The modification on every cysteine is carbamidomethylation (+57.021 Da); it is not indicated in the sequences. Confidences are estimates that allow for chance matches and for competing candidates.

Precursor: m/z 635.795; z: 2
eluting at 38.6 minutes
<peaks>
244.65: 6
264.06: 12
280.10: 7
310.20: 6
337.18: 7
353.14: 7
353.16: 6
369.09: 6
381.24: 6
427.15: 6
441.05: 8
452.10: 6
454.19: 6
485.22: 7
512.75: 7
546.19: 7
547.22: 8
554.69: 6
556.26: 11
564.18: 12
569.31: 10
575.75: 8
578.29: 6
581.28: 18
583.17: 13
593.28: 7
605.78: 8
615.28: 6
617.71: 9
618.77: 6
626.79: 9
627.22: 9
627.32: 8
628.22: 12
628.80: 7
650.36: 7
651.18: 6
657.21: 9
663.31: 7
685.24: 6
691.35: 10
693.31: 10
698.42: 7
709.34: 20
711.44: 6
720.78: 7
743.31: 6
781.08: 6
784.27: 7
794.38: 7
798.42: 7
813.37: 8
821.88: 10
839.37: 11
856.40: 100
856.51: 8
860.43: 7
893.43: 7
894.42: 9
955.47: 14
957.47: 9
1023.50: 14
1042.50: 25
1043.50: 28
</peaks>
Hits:
  NNSVFQWYGR 0.99
Matched intensity: 35%
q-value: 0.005
Peptide ends: one end was not made by the enzyme
Residues the ladder does not order: W7-R10
Explained peaks: 856.40 = y6, 1043.50 = y8 13C, 1042.50 = y8, 709.34 = y5, 581.28 = y4, 955.47 = y7, 839.37 = y6-NH3, 626.79 = precursor-H2O(2+), 512.75 = y8-H2O(2+)

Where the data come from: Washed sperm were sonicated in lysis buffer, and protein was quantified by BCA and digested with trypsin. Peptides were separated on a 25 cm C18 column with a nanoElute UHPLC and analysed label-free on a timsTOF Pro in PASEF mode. Sample conditions: organism: Macaca fascicularis; material: sperm. The proteins underwent trypsin digestion. Mass spectrometer used: timsTOF Pro.